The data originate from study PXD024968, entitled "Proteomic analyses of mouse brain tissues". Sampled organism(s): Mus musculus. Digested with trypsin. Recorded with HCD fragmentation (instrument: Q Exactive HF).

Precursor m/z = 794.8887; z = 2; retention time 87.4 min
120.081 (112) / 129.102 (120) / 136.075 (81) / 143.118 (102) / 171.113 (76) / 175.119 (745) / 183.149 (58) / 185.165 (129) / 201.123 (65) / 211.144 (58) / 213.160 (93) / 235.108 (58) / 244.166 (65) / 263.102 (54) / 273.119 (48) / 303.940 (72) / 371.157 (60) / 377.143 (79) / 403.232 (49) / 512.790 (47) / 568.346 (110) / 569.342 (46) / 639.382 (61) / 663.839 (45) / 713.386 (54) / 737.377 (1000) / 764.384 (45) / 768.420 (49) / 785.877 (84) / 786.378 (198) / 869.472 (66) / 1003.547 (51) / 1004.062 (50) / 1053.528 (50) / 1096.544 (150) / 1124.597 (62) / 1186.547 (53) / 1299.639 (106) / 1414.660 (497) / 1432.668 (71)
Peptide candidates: none found
Neutral mass: 1587.763 Da